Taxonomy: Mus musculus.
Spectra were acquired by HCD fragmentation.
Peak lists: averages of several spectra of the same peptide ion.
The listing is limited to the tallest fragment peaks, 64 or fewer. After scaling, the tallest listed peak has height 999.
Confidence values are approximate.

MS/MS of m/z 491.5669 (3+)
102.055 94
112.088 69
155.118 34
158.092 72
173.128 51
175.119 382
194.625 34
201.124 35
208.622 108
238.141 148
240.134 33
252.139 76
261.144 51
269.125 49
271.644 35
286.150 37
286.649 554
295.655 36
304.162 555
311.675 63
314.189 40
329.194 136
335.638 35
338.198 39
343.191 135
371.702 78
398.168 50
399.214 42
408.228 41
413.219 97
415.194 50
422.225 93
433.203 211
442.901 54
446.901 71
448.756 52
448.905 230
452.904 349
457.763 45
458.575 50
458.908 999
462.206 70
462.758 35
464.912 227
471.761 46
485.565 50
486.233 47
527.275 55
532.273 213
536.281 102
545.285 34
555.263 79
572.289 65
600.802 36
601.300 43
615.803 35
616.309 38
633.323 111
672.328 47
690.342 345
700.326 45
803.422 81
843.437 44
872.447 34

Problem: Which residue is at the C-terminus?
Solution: R = arginine.

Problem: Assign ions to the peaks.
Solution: y1 175.119; y2 304.162; y3 433.203; y4 532.273; y5 633.323; y6 690.342; y7 803.422; b2^2 208.622; b3^2 252.139; b4^2 335.638; y1-17 158.092; y2-18 286.150; y3-18 415.194; y6-18 672.328; y8-98 872.447; b2-17 399.214; b4-98 572.289; b4-98^2 286.649; b5-98^2 343.191; b6-98^2 371.702; b7-98 843.437; b7-98^2 422.225; b7-18^2 462.206; b8-98^2 471.761; b9-98^2 536.281; b10-98^2 600.802; prec-98^3 458.908; prec-18^3 485.565; internal TV-28 173.128; internal TV 201.124; imm. E 102.055; imm. R-17 112.088; b10-98^2+i 601.300

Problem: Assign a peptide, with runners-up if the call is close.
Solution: [iTRAQ4plex]-DRSS[Phospho]IGTVEER (prob. 0.95)